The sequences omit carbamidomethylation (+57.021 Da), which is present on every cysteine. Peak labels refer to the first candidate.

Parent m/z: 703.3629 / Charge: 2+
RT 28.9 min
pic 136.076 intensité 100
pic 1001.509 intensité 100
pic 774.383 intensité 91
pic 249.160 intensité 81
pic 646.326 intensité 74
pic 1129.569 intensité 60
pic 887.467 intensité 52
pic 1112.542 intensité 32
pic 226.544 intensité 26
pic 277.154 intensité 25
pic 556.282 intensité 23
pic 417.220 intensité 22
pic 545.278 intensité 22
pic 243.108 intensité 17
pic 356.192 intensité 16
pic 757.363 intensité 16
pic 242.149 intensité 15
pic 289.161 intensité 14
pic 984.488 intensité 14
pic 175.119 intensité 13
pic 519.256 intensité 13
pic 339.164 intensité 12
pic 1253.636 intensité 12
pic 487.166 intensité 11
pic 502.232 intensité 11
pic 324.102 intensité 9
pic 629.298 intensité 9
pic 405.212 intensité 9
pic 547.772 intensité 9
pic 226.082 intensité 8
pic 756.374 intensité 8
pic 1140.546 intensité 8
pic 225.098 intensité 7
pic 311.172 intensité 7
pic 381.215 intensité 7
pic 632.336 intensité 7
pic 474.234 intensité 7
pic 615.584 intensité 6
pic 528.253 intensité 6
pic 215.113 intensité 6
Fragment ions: immonium Y at 136.076, y1 at 175.119, internal QN-28 at 215.113, internal LQ at 242.149, internal QN at 243.108, a2 at 249.160, b2 at 277.154, y2 at 289.161, internal LQN at 356.192, b3 at 405.212, y3 at 417.220, b4-17 at 502.232, b4 at 519.256, y4-17 at 528.253, y4 at 545.278, y9-18^2+ at 556.282, y5-17 at 629.298, b5 at 632.336, y5 at 646.326, y6-18 at 756.374, y6-17 at 757.363, y6 at 774.383, y7 at 887.467, y8-17 at 984.488, y8 at 1001.509, y9-17 at 1112.542, y9 at 1129.569
Rank 1: YLQNLQTQQNR
ID confidence: confident
Lower-ranked matches: none close
Mods: none | Formula: C59H96N20O20 | Monoisotopic mass: 1404.7110 Da | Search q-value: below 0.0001 | Protein's organism: Fervidobacterium pennivorans

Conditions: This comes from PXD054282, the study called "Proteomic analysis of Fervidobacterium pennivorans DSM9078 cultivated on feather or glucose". The specimen is from Fervidobacterium pennivorans DSM 9078. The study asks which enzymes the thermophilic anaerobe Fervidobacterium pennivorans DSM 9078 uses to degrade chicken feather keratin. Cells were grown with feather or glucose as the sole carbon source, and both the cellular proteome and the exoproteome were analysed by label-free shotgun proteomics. Conditions of this sample: strain: DSM 9078; genome: CP003260. The protein sample was treated with trypsin for digestion. Source instrument: Orbitrap Exploris 480.